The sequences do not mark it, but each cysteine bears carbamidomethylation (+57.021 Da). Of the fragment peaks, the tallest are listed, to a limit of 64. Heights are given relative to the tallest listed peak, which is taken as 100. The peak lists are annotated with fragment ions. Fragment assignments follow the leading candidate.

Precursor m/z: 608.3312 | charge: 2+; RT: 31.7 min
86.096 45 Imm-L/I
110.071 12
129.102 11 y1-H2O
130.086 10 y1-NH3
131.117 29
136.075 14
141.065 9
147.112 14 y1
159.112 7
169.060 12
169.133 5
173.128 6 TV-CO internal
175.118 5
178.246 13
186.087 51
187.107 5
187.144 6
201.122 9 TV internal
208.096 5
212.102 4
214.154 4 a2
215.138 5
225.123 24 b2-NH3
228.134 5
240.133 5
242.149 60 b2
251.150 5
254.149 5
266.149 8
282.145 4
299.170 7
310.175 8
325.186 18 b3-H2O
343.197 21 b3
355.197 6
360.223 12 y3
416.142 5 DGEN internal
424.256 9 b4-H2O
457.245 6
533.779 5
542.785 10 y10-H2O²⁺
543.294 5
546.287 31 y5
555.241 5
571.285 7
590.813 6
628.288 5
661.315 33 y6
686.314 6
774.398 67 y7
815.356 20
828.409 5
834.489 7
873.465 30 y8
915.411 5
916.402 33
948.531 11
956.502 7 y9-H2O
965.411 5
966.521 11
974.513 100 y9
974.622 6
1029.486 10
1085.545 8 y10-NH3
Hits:
1. LQTVLDGENVK 0.99
Mods: none
Share of listed intensity explained: 58%
Bonds covered: 7 of 10
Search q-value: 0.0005
Order taken from the database: L1-Q2, G7-E8, N9-V10
Likely co-fragmented peptide: ANLTEDNFYK (2+), giving 186.09 = b2 | 299.17 = b3 | 310.18 = y2 | 457.25 = y3 | 571.29 = y4 | 686.31 = y5 | 815.36 = y6 | 916.40 = y7 | 1029.49 = y8

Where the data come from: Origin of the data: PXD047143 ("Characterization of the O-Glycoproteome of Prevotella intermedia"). The sample was taken from Prevotella intermedia ATCC 25611 = DSM 20706. Experimental condition: strain: ATCC 25611. Protease: trypsin. Acquired on Orbitrap Fusion Lumos.